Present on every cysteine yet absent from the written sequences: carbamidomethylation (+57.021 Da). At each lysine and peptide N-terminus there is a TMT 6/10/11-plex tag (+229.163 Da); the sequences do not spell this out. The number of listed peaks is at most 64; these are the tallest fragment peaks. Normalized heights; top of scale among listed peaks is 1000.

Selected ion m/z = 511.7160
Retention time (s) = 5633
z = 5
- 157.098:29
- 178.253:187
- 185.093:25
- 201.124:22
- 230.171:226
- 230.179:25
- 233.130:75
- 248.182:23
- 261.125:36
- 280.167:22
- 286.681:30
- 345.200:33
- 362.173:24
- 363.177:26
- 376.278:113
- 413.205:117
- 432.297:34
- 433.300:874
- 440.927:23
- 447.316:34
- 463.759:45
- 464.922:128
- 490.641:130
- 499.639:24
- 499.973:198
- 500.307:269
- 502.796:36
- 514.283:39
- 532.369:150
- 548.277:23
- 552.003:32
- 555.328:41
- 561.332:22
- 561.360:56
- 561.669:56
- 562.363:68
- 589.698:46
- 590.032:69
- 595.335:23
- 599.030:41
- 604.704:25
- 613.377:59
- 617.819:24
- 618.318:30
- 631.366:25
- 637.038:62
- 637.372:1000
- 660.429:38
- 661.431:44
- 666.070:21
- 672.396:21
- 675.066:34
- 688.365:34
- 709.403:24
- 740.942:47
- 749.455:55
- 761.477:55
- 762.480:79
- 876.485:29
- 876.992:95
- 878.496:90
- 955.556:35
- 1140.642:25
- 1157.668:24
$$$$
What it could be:
* WRPGAETLKPSLDLVGK, near certain, 99%
Formula: C109[13C]12H199N26[15N]3O30; Theoretical neutral mass: 2553.5251 Da; Precursor error: +7.2 ppm; Matched intensity: 63%; Bonds covered: 11 of 16; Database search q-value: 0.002; Source protein: Alkyl hydroperoxide reductase C (Dhaf_0476, B8FTZ4); Protein positions: 170-186; Species: Desulfitobacterium hafniense; Observed mass: 2553.544 Da
Annotation:
  157.098 int(VG)
  185.093 int(PS)
  201.124 int(SL)
  230.171 intact tag
  286.681 b(2)++
  376.278 y(1)
  413.205 int(PSLD)
  433.300 y(2)
  463.759 b(6)++
  499.973 b(9)+++
  500.307 b(9)+++ 13C
  514.283 b(7)++
  532.369 y(3)
  555.328 b(2)-NH3
  561.332 b(11)+++
  599.030 b(12)+++
  637.372 b(13)+++
  675.066 b(14)+++
  709.403 b(4)-NH3
  740.942 b(9)-NH3++
  749.455 b(9)++
  955.556 b(13)++
  1140.642 b(8)

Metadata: Source organism: Desulfitobacterium hafniense DCB-2. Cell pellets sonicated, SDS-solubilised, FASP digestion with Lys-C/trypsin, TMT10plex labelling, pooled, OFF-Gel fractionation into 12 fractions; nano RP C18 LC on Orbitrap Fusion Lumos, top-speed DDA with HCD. The sample: strain: DCB-2; material: cells; extract: OFF-Gel peptide fraction; fraction: 11. Digest: trypsin. These are HCD spectra acquired on Orbitrap Fusion Lumos.